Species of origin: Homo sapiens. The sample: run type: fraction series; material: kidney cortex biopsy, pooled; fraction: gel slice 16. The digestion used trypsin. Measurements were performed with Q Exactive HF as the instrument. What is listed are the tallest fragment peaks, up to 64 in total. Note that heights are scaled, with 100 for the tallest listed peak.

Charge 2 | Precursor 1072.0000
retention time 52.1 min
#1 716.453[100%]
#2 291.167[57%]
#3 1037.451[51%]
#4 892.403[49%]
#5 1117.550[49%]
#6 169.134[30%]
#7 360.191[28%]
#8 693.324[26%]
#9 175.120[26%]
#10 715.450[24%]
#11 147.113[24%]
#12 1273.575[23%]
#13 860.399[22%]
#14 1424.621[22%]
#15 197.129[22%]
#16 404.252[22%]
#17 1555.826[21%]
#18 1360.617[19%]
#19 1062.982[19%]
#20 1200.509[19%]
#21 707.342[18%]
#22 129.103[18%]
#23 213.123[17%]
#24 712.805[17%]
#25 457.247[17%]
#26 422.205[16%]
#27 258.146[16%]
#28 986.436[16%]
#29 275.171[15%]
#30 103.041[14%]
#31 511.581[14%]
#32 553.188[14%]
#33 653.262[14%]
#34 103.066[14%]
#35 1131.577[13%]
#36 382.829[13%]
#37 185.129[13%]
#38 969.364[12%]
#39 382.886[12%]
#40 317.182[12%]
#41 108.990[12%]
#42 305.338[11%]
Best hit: [+42.0106]-LGFPVYSHVDYSNEAM[+15.9949]QK
Conf.: strong
Modified residues: acetylation on the N-terminus and oxidation on M16; Formula: C96H139N23O31S; Monoisotopic mass: 2141.9728 Da; Explained intensity: 43%; Backbone bonds with an ion: 9 of 17; Protein: Glycine N-acyltransferase (GLYAT, Q6IB77); Residues: 257-274
Fragment matches: y(9)-CH4SO at 1037.45; y(15)++ at 892.40; b(3) at 360.19; y(1) at 147.11; y(11)-CH4SO at 1273.58; y(15)-CH4SO++ at 860.40; y(12) at 1424.62; y(12)-CH4SO at 1360.62; precursor-H2O++ at 1062.98; y(10) at 1200.51; y(1)-H2O at 129.10; b(2) at 213.12; y(12)++ at 712.81; b(4) at 457.25; y(3) at 422.21; y(2)-NH3 at 258.15; y(8) at 986.44; y(2) at 275.17; a(2) at 185.13